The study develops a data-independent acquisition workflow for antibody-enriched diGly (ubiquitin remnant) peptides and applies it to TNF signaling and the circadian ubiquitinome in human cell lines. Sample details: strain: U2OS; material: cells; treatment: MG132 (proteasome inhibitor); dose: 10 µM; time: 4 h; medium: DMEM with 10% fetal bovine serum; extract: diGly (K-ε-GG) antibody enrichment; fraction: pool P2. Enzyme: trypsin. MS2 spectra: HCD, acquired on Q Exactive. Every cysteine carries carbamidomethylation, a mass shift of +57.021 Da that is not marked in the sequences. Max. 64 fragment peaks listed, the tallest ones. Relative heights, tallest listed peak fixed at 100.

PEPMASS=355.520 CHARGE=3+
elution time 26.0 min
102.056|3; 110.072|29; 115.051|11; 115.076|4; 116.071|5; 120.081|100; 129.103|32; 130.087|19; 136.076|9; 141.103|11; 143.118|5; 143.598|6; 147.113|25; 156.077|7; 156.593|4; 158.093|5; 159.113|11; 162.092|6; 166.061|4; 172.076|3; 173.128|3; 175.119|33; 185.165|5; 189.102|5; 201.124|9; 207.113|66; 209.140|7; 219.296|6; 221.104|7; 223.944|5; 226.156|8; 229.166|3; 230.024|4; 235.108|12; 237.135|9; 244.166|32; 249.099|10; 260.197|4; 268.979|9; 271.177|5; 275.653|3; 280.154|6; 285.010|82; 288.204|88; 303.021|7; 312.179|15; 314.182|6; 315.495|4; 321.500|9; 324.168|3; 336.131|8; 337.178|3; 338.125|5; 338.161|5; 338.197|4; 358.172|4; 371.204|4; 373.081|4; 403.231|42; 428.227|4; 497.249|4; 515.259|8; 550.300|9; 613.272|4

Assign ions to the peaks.
175.119: y1 +R, 288.204: y2 +L, 403.231: y3 +D, 550.300: y4 +F, 275.653: y4^2+, 314.182: b2 +K[+114.0429]A, 371.204: b3 +G, 428.227: b4 +G, 515.259: b5 +S, 158.093: y1-NH3, 271.177: y2-NH3, 497.249: b5-H2O, 120.081: imm(F)

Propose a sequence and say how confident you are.
K[+114.0429]AGGSFDLR
Estimated probability: 99%